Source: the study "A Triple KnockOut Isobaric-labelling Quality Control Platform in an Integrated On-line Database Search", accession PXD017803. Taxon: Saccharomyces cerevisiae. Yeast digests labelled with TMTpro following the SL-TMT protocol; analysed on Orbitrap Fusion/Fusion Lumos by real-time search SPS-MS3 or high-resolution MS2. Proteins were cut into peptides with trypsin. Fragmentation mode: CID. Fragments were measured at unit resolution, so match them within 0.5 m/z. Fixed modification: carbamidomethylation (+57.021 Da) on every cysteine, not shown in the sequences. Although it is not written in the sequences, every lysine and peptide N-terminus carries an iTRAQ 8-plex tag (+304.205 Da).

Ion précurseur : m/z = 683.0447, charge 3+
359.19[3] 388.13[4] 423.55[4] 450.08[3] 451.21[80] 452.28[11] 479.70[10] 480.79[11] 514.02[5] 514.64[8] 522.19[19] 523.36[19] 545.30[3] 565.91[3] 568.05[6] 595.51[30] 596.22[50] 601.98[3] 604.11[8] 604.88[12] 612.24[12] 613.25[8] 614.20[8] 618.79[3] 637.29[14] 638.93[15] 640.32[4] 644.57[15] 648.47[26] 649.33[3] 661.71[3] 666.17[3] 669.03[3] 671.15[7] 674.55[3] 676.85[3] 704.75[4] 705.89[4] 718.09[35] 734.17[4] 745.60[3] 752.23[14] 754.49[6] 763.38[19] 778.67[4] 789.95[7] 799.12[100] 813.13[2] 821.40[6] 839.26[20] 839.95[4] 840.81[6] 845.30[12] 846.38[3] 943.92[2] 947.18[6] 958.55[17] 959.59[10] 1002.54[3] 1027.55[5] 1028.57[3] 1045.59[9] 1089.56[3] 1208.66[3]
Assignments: 799.12 is b12++; 451.21 is y1; 596.22 is b8-H2O++; 648.47 is b9++; 839.26 is y5; 763.38 is b11++; 523.36 is b7++; 522.19 is y2; 958.55 is b6; 752.23 is y4; 637.29 is y3; 604.88 is b8++; 845.30 is b5; 452.28 is y1 13C; 959.59 is b6 13C; 479.70 is b6++; 1045.59 is b7; 604.11 is b3; 821.40 is y5-H2O; 1089.56 is y7; 601.98 is y8++; 846.38 is b5 13C; 1002.54 is y6; 545.30 is y7++; 1208.66 is b8
Plausible peptides:
* ADILQLSYSDDAK [0.99]
PTMs: only the fixed ones
Calculated monoisotopic mass: 2046.1095 Da
From protein: Endoplasmic reticulum membrane protein complex subunit 10 (EMC10, Q12025)
Species: Saccharomyces cerevisiae
Peptide ends: one end was not made by the enzyme
Residues whose order the peaks leave open: A1-I3, L4-Q5